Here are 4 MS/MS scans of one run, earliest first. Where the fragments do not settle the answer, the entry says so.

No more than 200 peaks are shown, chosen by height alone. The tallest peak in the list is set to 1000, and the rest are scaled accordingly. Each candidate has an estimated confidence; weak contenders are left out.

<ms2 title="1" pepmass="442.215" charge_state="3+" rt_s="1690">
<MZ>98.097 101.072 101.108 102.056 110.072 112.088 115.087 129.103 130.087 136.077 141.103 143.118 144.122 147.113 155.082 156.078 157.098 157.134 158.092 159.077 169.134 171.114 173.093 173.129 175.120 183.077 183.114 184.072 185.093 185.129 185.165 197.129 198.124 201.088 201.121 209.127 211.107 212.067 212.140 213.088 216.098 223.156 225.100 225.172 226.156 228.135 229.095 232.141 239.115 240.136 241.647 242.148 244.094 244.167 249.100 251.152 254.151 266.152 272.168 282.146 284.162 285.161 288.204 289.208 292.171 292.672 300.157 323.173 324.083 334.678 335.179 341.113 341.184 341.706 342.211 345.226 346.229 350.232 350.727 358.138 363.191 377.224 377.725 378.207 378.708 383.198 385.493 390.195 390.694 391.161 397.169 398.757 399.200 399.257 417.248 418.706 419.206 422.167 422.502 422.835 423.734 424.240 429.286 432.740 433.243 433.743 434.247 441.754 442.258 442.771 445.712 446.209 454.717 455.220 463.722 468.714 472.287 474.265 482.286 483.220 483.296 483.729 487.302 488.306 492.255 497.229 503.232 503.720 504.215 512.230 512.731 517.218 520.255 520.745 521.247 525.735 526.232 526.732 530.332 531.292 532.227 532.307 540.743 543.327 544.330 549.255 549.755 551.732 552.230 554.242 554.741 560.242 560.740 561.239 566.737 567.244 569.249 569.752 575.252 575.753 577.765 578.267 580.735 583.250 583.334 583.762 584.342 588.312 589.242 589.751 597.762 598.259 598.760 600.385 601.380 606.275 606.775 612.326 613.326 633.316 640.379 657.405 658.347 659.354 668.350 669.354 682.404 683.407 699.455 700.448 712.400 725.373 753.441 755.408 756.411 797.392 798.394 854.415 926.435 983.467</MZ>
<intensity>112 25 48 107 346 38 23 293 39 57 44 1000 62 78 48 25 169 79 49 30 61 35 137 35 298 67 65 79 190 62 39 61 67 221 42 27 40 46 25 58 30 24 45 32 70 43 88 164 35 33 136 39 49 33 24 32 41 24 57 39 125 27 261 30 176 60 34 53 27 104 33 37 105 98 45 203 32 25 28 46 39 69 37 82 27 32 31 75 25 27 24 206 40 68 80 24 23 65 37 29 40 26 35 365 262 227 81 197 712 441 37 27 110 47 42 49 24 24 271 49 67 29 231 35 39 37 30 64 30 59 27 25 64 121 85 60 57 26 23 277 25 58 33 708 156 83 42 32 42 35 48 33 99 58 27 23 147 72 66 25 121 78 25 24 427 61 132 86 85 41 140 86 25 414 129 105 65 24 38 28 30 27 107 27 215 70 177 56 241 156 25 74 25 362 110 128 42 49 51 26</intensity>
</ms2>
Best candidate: (cam)-LNNEEHNELR
Reliability: 0.60
Other contenders: none found
What each peak is: 102.056 is imm(E), 110.072 is imm(H), 112.088 is imm(R-NH3), 143.118 is a1, 144.122 is a1 13C, 158.092 is y1-NH3, 171.114 is b1, 175.120 is y1, 209.127 is y3(2+), 266.152 is y4(2+), 285.161 is b2, 288.204 is y2, 289.208 is y2 13C, 334.678 is y5(2+), 335.179 is y5(2+) 13C, 358.138 is internal NNE, 390.195 is y6-H2O(2+), 390.694 is y6-H2O(2+) 13C, 399.200 is b3, 417.248 is y3, 454.717 is y7-H2O(2+), 455.220 is y7-H2O(2+) 13C, 463.722 is y7(2+), 512.230 is y8-NH3(2+), 512.731 is y8-NH3(2+) 13C, 520.745 is y8(2+), 521.247 is y8(2+) 13C, 531.292 is y4, 569.249 is y9-NH3(2+), 569.752 is y9-NH3(2+) 13C, 577.765 is y9(2+), 578.267 is y9(2+) 13C, 668.350 is y5, 669.354 is y5 13C, 797.392 is y6, 798.394 is y6 13C, 926.435 is y7

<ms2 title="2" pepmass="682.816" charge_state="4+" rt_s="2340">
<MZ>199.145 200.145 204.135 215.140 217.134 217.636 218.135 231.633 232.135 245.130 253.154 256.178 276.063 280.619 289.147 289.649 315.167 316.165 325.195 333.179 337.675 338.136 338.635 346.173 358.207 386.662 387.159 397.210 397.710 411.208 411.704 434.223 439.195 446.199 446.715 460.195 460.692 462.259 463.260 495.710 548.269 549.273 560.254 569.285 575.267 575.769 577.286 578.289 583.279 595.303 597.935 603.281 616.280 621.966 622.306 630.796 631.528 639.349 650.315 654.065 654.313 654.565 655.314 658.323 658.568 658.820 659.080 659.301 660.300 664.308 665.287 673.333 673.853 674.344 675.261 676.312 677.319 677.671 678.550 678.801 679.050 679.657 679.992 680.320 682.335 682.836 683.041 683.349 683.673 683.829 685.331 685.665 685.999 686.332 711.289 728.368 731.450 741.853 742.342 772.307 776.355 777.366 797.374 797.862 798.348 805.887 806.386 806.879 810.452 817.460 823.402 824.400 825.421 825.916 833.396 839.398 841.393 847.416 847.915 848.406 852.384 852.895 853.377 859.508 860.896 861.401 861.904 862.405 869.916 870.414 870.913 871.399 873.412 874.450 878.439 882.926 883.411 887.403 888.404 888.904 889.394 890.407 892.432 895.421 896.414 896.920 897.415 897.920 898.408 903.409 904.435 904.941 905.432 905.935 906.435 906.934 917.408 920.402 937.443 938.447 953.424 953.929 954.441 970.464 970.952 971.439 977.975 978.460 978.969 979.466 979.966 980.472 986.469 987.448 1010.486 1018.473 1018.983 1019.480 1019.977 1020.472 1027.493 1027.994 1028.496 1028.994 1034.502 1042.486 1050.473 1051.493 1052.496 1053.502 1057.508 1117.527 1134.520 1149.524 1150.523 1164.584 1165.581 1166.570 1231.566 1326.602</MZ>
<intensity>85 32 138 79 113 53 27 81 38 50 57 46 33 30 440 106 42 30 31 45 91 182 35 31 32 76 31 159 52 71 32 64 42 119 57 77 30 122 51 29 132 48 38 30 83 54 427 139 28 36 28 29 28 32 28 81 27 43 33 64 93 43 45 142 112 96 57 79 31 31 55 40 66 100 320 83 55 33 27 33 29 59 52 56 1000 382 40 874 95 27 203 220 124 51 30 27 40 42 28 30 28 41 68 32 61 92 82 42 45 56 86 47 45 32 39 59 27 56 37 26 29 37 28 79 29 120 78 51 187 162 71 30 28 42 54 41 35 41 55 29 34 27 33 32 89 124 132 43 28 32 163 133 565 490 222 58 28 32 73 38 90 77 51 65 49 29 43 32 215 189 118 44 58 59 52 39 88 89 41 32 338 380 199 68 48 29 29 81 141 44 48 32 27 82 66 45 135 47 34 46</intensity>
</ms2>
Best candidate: RVS(ph)HDPFAQQRPYENFQNTEGK
Reliability: 0.98
Other contenders: none found
What each peak is: 204.135 is y2, 217.134 is internal PF-CO, 218.135 is internal PF-CO 13C, 231.633 is b4-H3PO4(2+), 232.135 is b4-H3PO4(2+) 13C, 245.130 is internal PF, 256.178 is b2, 280.619 is b4(2+), 289.147 is b5-H3PO4(2+), 289.649 is b5-H3PO4(2+) 13C, 315.167 is y3-H2O, 316.165 is internal PFA, 325.195 is b3-H3PO4, 333.179 is y3, 337.675 is b6-H3PO4(2+), 338.136 is b5(2+), 338.635 is b5(2+) 13C, 386.662 is b6(2+), 387.159 is b6(2+) 13C, 411.208 is b7-H3PO4(2+), 434.223 is y4, 460.195 is b7(2+), 462.259 is b4-H3PO4, 463.260 is b4-H3PO4 13C, 495.710 is b8(2+), 548.269 is y5, 549.273 is y5 13C, 577.286 is b5-H3PO4, 578.289 is b5-H3PO4 13C, 597.935 is b14(3+), 658.323 is precursor-H3PO4(4+), 658.568 is precursor-H3PO4(4+) 13C, 658.820 is precursor-H3PO4(4+) 13C2, 659.301 is y6-NH3, 660.300 is y6-NH3 13C, 674.344 is b6-H3PO4, 675.261 is b5, 678.550 is precursor-NH3(4+), 678.801 is precursor-NH3(4+) 13C, 679.050 is precursor-NH3(4+) 13C2, 685.331 is y17(3+), 685.665 is y17(3+) 13C, 685.999 is y17(3+) 13C2, 686.332 is y17(3+) 13C3, 741.853 is y12(2+), 797.374 is y13-NH3(2+), 805.887 is y13(2+), 806.386 is y13(2+) 13C, 823.402 is y7, 824.400 is y7 13C, 847.416 is b14-H3PO4(2+), 847.915 is b14-H3PO4(2+) 13C, 861.401 is y14-NH3(2+), 861.904 is y14-NH3(2+) 13C, 862.405 is y14-NH3(2+) 13C2, 869.916 is y14(2+), 870.414 is y14(2+) 13C, 870.913 is y14(2+) 13C2, 887.403 is b14-H2O(2+), 896.414 is b14(2+), 896.920 is y15-NH3(2+), 897.415 is y15-NH3(2+) 13C, 897.920 is y15-NH3(2+) 13C2, 904.435 is b15-H3PO4(2+), 904.941 is b15-H3PO4(2+) 13C, 905.432 is y15(2+), 905.935 is y15(2+) 13C, 906.435 is y15(2+) 13C2, 906.934 is y15(2+) 13C3, 937.443 is y8, 938.447 is y8 13C, 953.424 is b15(2+), 953.929 is b15(2+) 13C, 970.464 is y16-NH3(2+), 977.975 is b16-H3PO4(2+), 978.969 is y16(2+), 979.466 is y16(2+) 13C, 979.966 is y16(2+) 13C2, 980.472 is y16(2+) 13C3, 1018.983 is y17-NH3(2+), 1019.480 is y17-NH3(2+) 13C, 1019.977 is y17-NH3(2+) 13C2, 1020.472 is y17-NH3(2+) 13C3, 1027.493 is y17(2+), 1027.994 is y17(2+) 13C, 1028.496 is y17(2+) 13C2, 1028.994 is y17(2+) 13C3, 1326.602 is y11

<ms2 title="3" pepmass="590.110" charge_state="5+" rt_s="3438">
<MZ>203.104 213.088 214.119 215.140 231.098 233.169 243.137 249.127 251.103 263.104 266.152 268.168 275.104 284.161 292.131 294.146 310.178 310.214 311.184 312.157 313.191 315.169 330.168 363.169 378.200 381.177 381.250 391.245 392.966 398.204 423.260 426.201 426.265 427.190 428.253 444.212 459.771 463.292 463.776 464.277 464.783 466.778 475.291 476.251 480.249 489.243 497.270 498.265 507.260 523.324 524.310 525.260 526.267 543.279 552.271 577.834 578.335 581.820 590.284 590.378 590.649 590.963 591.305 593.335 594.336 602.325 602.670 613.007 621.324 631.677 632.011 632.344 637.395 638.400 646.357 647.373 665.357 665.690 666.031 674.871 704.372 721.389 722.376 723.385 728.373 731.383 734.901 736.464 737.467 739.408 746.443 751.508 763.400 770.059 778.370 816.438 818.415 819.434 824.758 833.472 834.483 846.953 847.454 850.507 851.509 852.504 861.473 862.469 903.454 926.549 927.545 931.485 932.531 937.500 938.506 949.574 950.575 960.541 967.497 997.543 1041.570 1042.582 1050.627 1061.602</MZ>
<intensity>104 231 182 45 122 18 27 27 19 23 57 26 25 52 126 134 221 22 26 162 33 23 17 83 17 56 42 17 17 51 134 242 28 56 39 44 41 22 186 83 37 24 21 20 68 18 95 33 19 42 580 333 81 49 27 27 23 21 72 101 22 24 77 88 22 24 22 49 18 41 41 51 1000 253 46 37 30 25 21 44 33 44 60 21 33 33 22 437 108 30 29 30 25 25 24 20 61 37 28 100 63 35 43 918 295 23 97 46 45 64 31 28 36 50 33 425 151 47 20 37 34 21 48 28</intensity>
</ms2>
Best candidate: YQAIFDNTTSLTDKH(cam)LDPIRENLGK
Reliability: 0.25
Other contenders: YQAIFDNTTSLTDK(cam)HLDPIRENLGK (prob. 0.15)
Localization is not certain.
What each peak is (first sequence): 275.104 is b2-NH3, 292.131 is b2, 363.169 is b3, 463.776 is y8(2+), 464.277 is y8(2+) 13C, 464.783 is y8(2+) 13C2, 476.251 is b4, 543.279 is y5-NH3, 577.834 is y10(2+), 578.335 is y10(2+) 13C, 602.670 is y15(3+), 631.677 is y16(3+), 632.011 is y16(3+) 13C, 632.344 is y16(3+) 13C2, 665.357 is y17(3+), 665.690 is y17(3+) 13C, 666.031 is y17(3+) 13C2, 674.871 is y11(2+), 846.953 is y14(2+), 847.454 is y14(2+) 13C, 926.549 is y8, 927.545 is y8 13C, 997.543 is y17(2+), 1041.570 is y9, 1042.582 is y9 13C

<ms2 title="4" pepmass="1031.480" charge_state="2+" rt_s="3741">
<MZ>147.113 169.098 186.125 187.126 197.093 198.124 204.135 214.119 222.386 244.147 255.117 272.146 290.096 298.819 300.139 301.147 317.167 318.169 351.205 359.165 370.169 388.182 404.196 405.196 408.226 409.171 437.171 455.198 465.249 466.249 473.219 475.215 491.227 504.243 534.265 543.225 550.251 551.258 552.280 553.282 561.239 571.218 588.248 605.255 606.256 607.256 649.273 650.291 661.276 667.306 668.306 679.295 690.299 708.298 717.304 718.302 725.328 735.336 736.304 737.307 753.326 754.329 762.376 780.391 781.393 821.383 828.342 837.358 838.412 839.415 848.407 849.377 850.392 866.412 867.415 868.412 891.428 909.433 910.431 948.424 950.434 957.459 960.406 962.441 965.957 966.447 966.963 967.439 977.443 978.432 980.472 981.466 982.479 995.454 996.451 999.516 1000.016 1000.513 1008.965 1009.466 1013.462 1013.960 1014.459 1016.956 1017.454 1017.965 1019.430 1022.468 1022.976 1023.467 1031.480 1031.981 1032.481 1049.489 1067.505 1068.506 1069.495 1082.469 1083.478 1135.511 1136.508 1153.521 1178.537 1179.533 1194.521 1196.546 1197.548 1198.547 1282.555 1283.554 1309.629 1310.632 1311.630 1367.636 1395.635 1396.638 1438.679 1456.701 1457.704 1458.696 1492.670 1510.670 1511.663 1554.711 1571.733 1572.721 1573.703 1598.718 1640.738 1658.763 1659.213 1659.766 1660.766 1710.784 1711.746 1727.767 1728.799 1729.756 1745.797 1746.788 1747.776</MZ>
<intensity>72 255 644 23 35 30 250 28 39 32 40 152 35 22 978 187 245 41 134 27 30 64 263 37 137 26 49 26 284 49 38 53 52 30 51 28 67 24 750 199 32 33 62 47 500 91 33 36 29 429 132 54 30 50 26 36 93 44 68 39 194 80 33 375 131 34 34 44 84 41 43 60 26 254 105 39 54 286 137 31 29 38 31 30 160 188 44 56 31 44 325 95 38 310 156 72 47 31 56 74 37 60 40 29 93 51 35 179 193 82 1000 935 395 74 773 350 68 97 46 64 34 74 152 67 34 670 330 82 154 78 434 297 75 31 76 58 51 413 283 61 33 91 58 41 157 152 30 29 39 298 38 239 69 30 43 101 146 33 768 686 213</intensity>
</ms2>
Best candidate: MK(cam)SSDFLESAELDSGGFGK
Reliability: 0.70
Other contenders: none found
What each peak is: 147.113 is y1, 186.125 is y2-H2O, 187.126 is y2-H2O 13C, 204.135 is y2, 300.139 is b2-NH3, 317.167 is b2, 318.169 is b2 13C, 351.205 is y3, 404.196 is b3, 405.196 is b3 13C, 408.226 is y4, 437.171 is internal SSDF, 465.249 is y5, 466.249 is y5 13C, 473.219 is b4-H2O, 475.215 is internal K(cam)SSD, 491.227 is b4, 534.265 is y6-H2O, 552.280 is y6, 553.282 is y6 13C, 588.248 is b5-H2O, 606.256 is b5, 607.256 is b5 13C, 667.306 is y7, 668.306 is y7 13C, 725.328 is a6, 736.304 is b6-NH3, 737.307 is b6-NH3 13C, 753.326 is b6, 754.329 is b6 13C, 762.376 is y8-H2O, 780.391 is y8, 781.393 is y8 13C, 838.412 is a7, 839.415 is a7 13C, 848.407 is b7-H2O, 849.377 is b7-NH3, 866.412 is b7, 867.415 is b7 13C, 868.412 is b7 13C2, 891.428 is y9-H2O, 909.433 is y9, 910.431 is y9 13C, 965.957 is y18(2+), 977.443 is b8-H2O, 978.432 is b8-NH3, 980.472 is y10, 995.454 is b8, 996.451 is b8 13C, 1022.468 is precursor-H2O(2+), 1022.976 is precursor-H2O(2+) 13C, 1031.480 is precursor(2+), 1031.981 is precursor(2+) 13C, 1032.481 is precursor(2+) 13C2, 1049.489 is y11-H2O, 1067.505 is y11, 1068.506 is y11 13C, 1135.511 is b10-H2O, 1136.508 is b10-H2O 13C, 1153.521 is b10, 1178.537 is y12-H2O, 1179.533 is y12-H2O 13C, 1196.546 is y12, 1197.548 is y12 13C, 1198.547 is y12 13C2, 1282.555 is b11, 1283.554 is b11 13C, 1309.629 is y13, 1310.632 is y13 13C, 1311.630 is y13 13C2, 1438.679 is y14-H2O, 1456.701 is y14, 1457.704 is y14 13C, 1458.696 is y14 13C2, 1492.670 is b13-H2O, 1510.670 is b13, 1511.663 is b13 13C, 1554.711 is y15-NH3, 1571.733 is y15, 1640.738 is y16-H2O, 1658.763 is y16, 1659.766 is y16 13C, 1660.766 is y16 13C2, 1711.746 is b16, 1727.767 is y17-H2O, 1745.797 is y17, 1746.788 is y17 13C

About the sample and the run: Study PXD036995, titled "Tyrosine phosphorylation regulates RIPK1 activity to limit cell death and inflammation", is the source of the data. Taxonomy: Homo sapiens. Sample details: strain: HEK293T; material: cells; genotype: overexpression of Flag-tagged human RIPK1; treatment: anti-Flag pull-down of Flag-RIPK1; extract: anti-Flag immunoprecipitate, in-gel tryptic digest. Digestion: trypsin. The measurements used Orbitrap Fusion as the mass spectrometer and HCD for fragmentation.